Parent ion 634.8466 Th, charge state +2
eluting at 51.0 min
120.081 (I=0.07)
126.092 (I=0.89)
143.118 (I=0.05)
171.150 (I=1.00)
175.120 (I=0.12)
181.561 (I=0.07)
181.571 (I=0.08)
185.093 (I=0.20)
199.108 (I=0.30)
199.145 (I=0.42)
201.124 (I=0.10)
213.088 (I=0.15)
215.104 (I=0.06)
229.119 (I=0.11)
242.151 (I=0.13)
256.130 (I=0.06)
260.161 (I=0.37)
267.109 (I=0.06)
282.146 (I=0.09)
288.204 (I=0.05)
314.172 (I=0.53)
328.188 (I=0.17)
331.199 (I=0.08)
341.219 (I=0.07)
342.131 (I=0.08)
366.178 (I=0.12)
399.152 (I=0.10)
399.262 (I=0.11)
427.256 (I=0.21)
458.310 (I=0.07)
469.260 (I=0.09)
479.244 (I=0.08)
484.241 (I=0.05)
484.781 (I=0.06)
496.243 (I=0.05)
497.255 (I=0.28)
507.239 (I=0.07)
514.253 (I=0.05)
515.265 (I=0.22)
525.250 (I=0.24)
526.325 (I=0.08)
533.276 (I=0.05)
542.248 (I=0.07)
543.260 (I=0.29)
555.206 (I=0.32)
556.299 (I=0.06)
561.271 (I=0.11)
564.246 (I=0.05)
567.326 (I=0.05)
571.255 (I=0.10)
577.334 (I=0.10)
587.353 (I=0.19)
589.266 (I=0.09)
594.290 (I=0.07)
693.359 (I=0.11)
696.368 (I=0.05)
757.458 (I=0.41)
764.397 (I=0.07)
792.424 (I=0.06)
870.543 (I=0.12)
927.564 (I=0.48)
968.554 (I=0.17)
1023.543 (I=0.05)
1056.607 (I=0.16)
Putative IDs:
- DPEGIK[Acetyl]EK[Acetyl]LR 90%
Chemical formula: C55H93N15O19 | Mass error: +1.1 ppm | Explained intensity: 31% | Cleavages seen: 9 of 9 | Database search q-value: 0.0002 | Taxon: Saccharomyces cerevisiae | Order taken from the database: none
Identified fragments:
* 175.120 = y1
* 288.204 = y2
* 458.310 = y3
* 587.353 = y4
* 757.458 = y5
* 870.543 = y6
* 927.564 = y7
* 1056.607 = y8
* 577.334 = y9^2
* 213.088 = b2
* 342.131 = b3
* 399.152 = b4
* 185.093 = a2
* 341.219 = int. GIK[Acetyl]
* 126.092 = Imm-K(ac)-NH3
* 143.118 = Imm-K(ac)

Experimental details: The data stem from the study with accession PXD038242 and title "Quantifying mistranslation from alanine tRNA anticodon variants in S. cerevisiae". Sample organism: Saccharomyces cerevisiae. The study measures how much alanine is wrongly incorporated into yeast proteins when cells express one of 57 alanine tRNAs with altered anticodons. Each strain carries a single-copy plasmid with one tRNA variant under doxycycline induction, and the proteome is analysed by LC-MS/MS to detect substitutions of the codon-specified amino acid by alanine. Recorded for this sample: material: cells; medium: medium lacking leucine and uracil. Digestion was done with trypsin. Recorded with HCD fragmentation (instrument: Orbitrap Eclipse).